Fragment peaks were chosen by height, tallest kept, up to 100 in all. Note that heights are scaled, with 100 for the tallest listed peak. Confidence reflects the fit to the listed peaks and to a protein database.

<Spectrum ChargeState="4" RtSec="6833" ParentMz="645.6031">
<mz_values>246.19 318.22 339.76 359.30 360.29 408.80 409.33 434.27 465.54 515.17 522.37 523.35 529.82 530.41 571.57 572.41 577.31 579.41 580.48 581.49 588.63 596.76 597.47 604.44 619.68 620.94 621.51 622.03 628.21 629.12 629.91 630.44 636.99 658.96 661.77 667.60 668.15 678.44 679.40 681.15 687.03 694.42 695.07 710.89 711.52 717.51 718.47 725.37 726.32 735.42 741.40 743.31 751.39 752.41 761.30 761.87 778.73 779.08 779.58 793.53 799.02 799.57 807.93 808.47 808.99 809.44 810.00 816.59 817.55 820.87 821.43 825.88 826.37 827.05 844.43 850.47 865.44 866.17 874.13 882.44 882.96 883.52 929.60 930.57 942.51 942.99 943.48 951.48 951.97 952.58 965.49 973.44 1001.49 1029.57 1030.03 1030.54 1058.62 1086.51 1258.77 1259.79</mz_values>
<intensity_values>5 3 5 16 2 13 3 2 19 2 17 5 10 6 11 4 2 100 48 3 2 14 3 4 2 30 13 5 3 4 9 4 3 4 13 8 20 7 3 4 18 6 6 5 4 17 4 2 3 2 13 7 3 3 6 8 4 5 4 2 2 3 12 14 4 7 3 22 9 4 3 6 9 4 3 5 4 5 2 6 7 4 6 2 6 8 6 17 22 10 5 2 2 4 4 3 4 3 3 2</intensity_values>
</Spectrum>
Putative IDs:
- (+304.21)-ELGLVIETVENLDGDVGYLAR (secure)
Modified residues: a TMTpro tag on the N-terminus | Calculated monoisotopic mass: 2578.3815 Da | Precursor error: +0.7 ppm | Cleavages seen: 17 of 20 | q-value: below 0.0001 | From protein: DeoR-family transcriptional regulator (KY5_1439c, A0A291Q4N6) | Residues: 65-85 | Species: Streptomyces formicae | Measured neutral mass: 2578.383 Da
Peaks accounted for: 246.19 (y2); 359.30 (y3); 522.37 (y4); 579.41 (y5); 678.44 (y6); 793.53 (y7); 850.47 (y8); 965.49 (y9); 596.76 (y11++); 661.77 (y12++); 710.89 (y13++); 826.37 (y15++); 434.27 (b1); 604.44 (b3); 717.51 (b4); 816.59 (b5); 408.80 (b5++); 929.60 (b6); 465.54 (b6++); 1058.62 (b7); 1258.77 (b9); 629.91 (b9++); 808.47 (b12++); 951.97 (b15++); 620.94 (b9-H2O++); 360.29 (y3 13C); 523.35 (y4 13C); 580.48 (y5 13C); 679.40 (y6 13C); 718.47 (b4 13C); 817.55 (b5 13C); 930.57 (b6 13C); 1259.79 (b9 13C)

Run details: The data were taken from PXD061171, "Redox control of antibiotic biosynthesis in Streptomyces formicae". The sample was sourced from Streptomyces formicae. The sample: material: whole-cell biomass; medium: SFM agar; time: 5 days growth. Digestion protease: trypsin. MS2 spectra: CID, acquired on Orbitrap Eclipse. Fragments were measured at unit resolution, so match them within 0.5 m/z.